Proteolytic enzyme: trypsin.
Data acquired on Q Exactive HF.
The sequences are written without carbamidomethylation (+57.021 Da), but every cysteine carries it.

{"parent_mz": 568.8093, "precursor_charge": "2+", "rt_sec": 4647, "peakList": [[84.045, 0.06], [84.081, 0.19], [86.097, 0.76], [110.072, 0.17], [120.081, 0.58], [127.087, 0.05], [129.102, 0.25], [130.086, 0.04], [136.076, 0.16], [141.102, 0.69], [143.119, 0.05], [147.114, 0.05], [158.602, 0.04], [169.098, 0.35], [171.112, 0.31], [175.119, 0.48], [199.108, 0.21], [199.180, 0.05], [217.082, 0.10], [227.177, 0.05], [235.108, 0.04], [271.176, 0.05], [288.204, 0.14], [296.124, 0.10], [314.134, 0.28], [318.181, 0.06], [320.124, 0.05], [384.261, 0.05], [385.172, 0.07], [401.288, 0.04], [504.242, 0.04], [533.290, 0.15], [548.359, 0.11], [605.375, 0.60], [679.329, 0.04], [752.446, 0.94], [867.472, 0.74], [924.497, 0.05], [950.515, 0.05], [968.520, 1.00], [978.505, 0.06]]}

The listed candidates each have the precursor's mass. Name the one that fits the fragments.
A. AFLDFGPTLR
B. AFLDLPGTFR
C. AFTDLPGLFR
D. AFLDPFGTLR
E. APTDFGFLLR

The answer is E. Matched ions (b and y): 3 for A, 2 for B, 2 for C, 3 for D and 11 for E.

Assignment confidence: near certain, 99%
Fragment matches: y1 +R (175.119); y2 +L (288.204); y3 +L (401.288); y4 +F (548.359); y5 +G (605.375); y6 +F (752.446); y7 +D (867.472); y8 +T (968.520); y9(2+) +P (533.290); b2 +AP (169.098); b4 +TD (385.172); y2-17 (271.176); y3-17 (384.261); y8-18 (950.515); a2 (141.102); internal PT-28 (171.112); internal PT (199.108); internal LL-28 (199.180); internal TD (217.082); internal LL (227.177); internal PTD-18 (296.124); internal PTD (314.134); internal GFL (318.181); internal DFG (320.124); immonium L/I (86.097); immonium F (120.081)